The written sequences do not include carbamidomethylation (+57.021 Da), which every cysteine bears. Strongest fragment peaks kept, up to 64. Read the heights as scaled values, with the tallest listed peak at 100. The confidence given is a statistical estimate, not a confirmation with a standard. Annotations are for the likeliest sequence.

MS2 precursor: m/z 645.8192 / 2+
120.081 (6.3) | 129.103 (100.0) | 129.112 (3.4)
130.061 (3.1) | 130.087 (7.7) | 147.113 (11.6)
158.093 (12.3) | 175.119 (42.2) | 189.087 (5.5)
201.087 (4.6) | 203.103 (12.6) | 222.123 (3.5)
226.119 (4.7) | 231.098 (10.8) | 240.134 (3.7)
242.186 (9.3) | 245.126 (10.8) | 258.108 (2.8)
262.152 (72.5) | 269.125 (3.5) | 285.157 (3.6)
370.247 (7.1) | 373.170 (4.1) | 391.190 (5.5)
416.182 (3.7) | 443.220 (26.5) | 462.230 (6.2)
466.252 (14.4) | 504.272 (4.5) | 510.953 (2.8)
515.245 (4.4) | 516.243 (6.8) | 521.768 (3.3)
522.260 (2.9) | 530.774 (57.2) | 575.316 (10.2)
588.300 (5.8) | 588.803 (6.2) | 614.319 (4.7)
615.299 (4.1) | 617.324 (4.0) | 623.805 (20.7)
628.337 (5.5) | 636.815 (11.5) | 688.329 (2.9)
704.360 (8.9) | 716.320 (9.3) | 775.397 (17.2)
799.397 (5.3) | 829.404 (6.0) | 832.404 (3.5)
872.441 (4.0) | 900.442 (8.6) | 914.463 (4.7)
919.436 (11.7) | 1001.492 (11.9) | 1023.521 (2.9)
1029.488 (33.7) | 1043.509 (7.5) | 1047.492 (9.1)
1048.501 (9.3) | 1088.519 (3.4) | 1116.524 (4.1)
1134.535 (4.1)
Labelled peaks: 129.112 Imm-R, 158.093 y1-NH3, 175.119 y1, 201.087 internal AE, 203.103 a2, 231.098 b2, 245.126 y2-NH3, 262.152 y2, 391.190 y3, 462.230 y4, 466.252 y8++, 515.245 b9++, 516.243 b4, 521.768 y9-H2O++, 522.260 y9-NH3++, 530.774 y9++, 575.316 y5, 636.815 precursor-H2O++, 688.329 a6, 704.360 y6, 716.320 b6, 775.397 y7, 829.404 b7, 900.442 b8, 914.463 y8-NH3, 1001.492 a9, 1029.488 b9, 1043.509 y9-NH3, 1088.519 a10, 1116.524 b10
Sequence: TEERAELAESR 0.99
Modified residues: none
Molecular formula: C51H87N17O22
Calculated monoisotopic mass: 1289.6212 Da
Matched intensity: 57%
Bonds covered: 9 of 10
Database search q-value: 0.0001

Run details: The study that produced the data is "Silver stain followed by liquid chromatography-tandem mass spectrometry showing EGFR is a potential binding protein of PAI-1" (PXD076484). organism=Homo sapiens. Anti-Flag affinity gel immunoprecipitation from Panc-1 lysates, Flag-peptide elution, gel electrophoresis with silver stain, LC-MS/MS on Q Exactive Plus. The sample: strain: Panc-1; material: pancreatic ductal adenocarcinoma cells; treatment: pull-down with bait Flag-PAI-1; extract: anti-Flag immunoprecipitate. Digestion was done with trypsin. Spectra were recorded on Q Exactive Plus using HCD fragmentation.